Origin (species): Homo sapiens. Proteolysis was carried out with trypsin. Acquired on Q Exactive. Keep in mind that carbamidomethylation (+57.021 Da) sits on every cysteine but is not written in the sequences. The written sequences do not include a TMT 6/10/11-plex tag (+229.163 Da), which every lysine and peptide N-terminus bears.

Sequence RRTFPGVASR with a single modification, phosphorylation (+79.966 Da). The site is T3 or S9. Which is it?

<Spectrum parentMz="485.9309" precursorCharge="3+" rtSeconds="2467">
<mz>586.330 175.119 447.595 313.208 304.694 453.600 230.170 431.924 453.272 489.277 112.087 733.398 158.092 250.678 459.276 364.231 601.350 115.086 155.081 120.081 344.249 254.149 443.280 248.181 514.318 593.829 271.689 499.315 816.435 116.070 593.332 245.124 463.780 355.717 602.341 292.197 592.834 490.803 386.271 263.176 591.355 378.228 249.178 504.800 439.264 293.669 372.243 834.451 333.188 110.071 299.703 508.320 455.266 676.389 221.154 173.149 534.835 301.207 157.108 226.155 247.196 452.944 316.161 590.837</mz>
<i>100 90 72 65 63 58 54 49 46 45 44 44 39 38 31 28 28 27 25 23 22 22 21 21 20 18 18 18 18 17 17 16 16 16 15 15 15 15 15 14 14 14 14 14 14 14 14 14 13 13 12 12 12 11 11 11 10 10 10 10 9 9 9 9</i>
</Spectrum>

Site = T3; peptide = RRT[Phospho]FPGVASR. The site that agrees with y5 at 489.277, y6 at 586.330 and y7 at 733.398 is T3 and not S9.

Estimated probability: 99%
Peaks accounted for:
* 112.087 = immonium R-NH3
* 120.081 = immonium F
* 157.108 = y1-H2O
* 158.092 = y1-NH3
* 175.119 = y1
* 230.170 = tag ion
* 245.124 = y2-NH3
* 254.149 = internal PGV
* 263.176 = b2-NH3^2+
* 271.689 = b2^2+
* 293.669 = y6^2+
* 313.208 = b3-H3PO4^2+
* 316.161 = y3-NH3
* 333.188 = y3
* 386.271 = b1
* 453.272 = p-H3PO4^3+
* 463.780 = b6-H3PO4^2+
* 489.277 = y5
* 586.330 = y6
* 733.398 = y7
* 816.435 = y8-H3PO4